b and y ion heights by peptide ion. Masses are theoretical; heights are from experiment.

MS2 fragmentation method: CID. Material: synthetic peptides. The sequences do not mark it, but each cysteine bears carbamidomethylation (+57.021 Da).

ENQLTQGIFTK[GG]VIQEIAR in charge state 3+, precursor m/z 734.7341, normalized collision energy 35
1. 244.093; 6 <b(2)>
2. 246.156; 8 <y(2)>
3. 308.674; 4 <y(5)^2>
4. 359.240; 12 <y(3)>
5. 365.216; 6 <y(6)^2>
6. 372.151; 6 <b(3)>
7. 414.751; 2 <y(7)^2>
8. 485.235; 8 <b(4)>
9. 488.283; 25 <y(4)>
10. 535.819; 20 <y(8)^2>
11. 586.283; 33 <b(5)>
12. 616.341; 59 <y(5)>
13. 659.878; 61 <y(10)^2>
14. 687.854; 7 <b(11)^2>
15. 714.342; 14 <b(6)>
16. 716.420; 38 <y(11)^2>
17. 729.425; 23 <y(6)>
18. 744.930; 21 <y(12)^2>
19. 771.363; 3 <b(7)>
20. 793.930; 4 <b(13)^2>
21. 808.960; 58 <y(13)^2>
22. 828.494; 27 <y(7)>
23. 857.960; 6 <b(14)^2>
24. 859.483; 100 <y(14)^2>
25. 884.447; 6 <b(8)>
26. 916.025; 77 <y(15)^2>
27. 922.481; 1 <b(15)^2>
28. 979.023; 11 <b(16)^2>
29. 980.055; 76 <y(16)^2>
30. 1014.542; 9 <b(17)^2>
31. 1031.516; 2 <b(9)>
32. 1037.076; 7 <y(17)^2>
33. 1070.632; 3 <y(8)>
34. 1132.563; 1 <b(10)>
35. 1171.679; 1 <y(9)>
36. 1318.748; 2 <y(10)>

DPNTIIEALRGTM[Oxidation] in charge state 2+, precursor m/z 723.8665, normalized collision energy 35
1. 267.101; 1 <y(2)>
2. 324.122; 13 <y(3)>
3. 428.178; 12 <b(4)>
4. 480.223; 33 <y(4)>
5. 541.262; 29 <b(5)>
6. 562.309; 1 <b(10)^2>
7. 593.308; 21 <y(5)>
8. 617.827; 2 <y(11)^2>
9. 641.344; 7 <b(12)^2>
10. 654.346; 23 <b(6)>
11. 664.345; 23 <y(6)>
12. 666.353; 8 <y(12)^2>
13. 783.388; 13 <b(7)>
14. 793.387; 41 <y(7)>
15. 854.425; 17 <b(8)>
16. 906.471; 100 <y(8)>
17. 967.509; 26 <b(9)>
18. 1019.555; 24 <y(9)>
19. 1120.603; 6 <y(10)>
20. 1123.611; 46 <b(10)>
21. 1180.632; 3 <b(11)>
22. 1234.646; 1 <y(11)>
23. 1281.680; 16 <b(12)>

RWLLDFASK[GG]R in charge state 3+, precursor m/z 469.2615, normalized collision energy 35
1. 175.119; 6 <y(1)>
2. 252.648; 10 <y(3)^2>
3. 285.182; 3 <b(4)^2>
4. 288.167; 18 <y(4)^2>
5. 342.695; 4 <b(5)^2>
6. 343.188; 4 <b(2)>
7. 361.701; 42 <y(5)^2>
8. 416.229; 16 <b(6)^2>
9. 417.257; 20 <y(2)>
10. 419.214; 11 <y(6)^2>
11. 451.748; 43 <b(7)^2>
12. 456.272; 24 <b(3)>
13. 495.264; 5 <b(8)^2>
14. 504.289; 100 <y(3)>
15. 532.298; 1 <y(8)^2>
16. 569.356; 19 <b(4)>
17. 575.326; 53 <y(4)>
18. 616.333; 3 <b(9)^2>
19. 684.383; 70 <b(5)>
20. 722.394; 10 <y(5)>
21. 831.451; 26 <b(6)>
22. 837.421; 5 <y(6)>
23. 902.488; 5 <b(7)>

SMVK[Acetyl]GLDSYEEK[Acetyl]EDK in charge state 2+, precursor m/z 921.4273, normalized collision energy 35
1. 262.140; 1 <y(2)>
2. 318.148; 3 <b(3)>
3. 391.182; 6 <y(3)>
4. 488.254; 17 <b(4)>
5. 545.275; 5 <b(5)>
6. 561.288; 14 <y(4)>
7. 641.287; 1 <b(11)^2>
8. 658.359; 16 <b(6)>
9. 690.330; 15 <y(5)>
10. 762.857; 62 <y(12)^2>
11. 773.386; 15 <b(7)>
12. 812.391; 50 <y(13)^2>
13. 819.373; 19 <y(6)>
14. 860.418; 7 <b(8)>
15. 877.911; 2 <y(14)^2>
16. 982.436; 19 <y(7)>
17. 1023.482; 6 <b(9)>
18. 1069.468; 42 <y(8)>
19. 1152.524; 10 <b(10)>
20. 1184.495; 70 <y(9)>
21. 1281.567; 9 <b(11)>
22. 1297.579; 18 <y(10)>
23. 1354.601; 100 <y(11)>
24. 1451.672; 11 <b(12)>
25. 1524.706; 15 <y(12)>
26. 1580.715; 6 <b(13)>
27. 1623.775; 2 <y(13)>
28. 1695.742; 5 <b(14)>

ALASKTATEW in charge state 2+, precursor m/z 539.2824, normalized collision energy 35
1. 185.128; 23 <b(2)>
2. 205.097; 26 <y(1)>
3. 256.166; 6 <b(3)>
4. 334.140; 5 <y(2)>
5. 343.198; 6 <b(4)>
6. 435.187; 11 <y(3)>
7. 437.237; 9 <b(9)^2>
8. 447.222; 9 <y(8)^2>
9. 471.293; 15 <b(5)>
10. 503.764; 3 <y(9)^2>
11. 506.225; 6 <y(4)>
12. 572.340; 5 <b(6)>
13. 607.272; 13 <y(5)>
14. 643.377; 17 <b(7)>
15. 735.367; 14 <y(6)>
16. 744.425; 18 <b(8)>
17. 822.399; 25 <y(7)>
18. 873.468; 75 <b(9)>
19. 893.436; 100 <y(8)>